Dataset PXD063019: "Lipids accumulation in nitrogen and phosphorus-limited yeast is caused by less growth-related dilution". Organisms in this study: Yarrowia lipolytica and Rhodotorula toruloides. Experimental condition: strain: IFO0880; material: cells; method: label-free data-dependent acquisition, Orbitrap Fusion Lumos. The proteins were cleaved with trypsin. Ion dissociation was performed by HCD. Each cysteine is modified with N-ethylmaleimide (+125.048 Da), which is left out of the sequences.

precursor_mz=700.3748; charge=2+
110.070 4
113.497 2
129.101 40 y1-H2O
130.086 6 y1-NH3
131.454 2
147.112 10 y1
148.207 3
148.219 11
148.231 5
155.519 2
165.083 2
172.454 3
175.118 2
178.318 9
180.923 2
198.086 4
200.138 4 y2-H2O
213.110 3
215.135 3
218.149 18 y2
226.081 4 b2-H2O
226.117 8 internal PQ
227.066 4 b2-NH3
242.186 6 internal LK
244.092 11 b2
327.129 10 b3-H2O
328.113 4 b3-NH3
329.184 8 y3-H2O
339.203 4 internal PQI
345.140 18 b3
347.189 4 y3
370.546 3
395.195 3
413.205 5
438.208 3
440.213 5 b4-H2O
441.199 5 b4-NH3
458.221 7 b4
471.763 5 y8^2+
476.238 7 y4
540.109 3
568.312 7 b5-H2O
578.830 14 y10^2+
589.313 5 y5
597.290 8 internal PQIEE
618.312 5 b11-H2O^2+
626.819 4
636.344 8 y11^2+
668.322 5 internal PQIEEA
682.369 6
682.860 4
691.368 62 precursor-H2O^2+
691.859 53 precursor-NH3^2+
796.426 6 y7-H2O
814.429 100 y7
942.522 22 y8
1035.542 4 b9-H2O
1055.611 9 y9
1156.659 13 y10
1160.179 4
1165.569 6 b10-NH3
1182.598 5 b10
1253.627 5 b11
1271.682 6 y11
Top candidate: QDTLKPQIEEAK
Estimated probability: 0.99
Next best: nothing close
PTMs: none; Elemental formula: C60H102N16O22; Calculated mass: 1398.7355 Da; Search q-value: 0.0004; Precursor neutral mass: 1398.735 Da